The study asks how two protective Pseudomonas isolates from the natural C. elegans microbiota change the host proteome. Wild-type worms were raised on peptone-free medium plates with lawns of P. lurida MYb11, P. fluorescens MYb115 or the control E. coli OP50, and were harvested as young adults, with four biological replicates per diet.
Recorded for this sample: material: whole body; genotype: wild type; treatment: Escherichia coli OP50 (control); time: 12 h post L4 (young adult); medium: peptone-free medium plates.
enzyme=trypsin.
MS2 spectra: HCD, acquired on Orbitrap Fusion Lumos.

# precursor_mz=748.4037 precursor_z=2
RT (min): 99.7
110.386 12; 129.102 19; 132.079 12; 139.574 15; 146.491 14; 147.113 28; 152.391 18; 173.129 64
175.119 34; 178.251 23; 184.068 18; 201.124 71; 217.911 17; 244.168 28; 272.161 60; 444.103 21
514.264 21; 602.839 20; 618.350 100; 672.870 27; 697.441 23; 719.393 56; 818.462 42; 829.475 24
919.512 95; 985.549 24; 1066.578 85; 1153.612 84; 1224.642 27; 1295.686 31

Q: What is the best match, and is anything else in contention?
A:
* SIAASFTVTPSSSLK (prob. 0.99)

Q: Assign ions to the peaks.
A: 129.102 [y1-H2O+], 147.113 [y1+], 173.129 [a2+], 201.124 [b2+], 244.168 [a3+], 272.161 [b3+], 618.350 [y6+], 719.393 [y7+], 818.462 [y8+], 919.512 [y9+], 1066.578 [y10+], 1153.612 [y11+], 1224.642 [y12+], 1295.686 [y13+]

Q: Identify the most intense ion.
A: The peak at m/z 618.350 comes from y6+, that is, the last 6 residues (PSSSLK), charge 1+.

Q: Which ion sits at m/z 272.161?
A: Identity of m/z 272.161: b3+ - the first 3 residues (SIA), charge 1+.

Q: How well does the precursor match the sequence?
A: From the calculated m/z, 748.4038, an error of -0.1 ppm follows.

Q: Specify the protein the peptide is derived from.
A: PI31_Prot_N domain-containing protein (CELE_F09E5.7, Q19257), residues 81 to 95.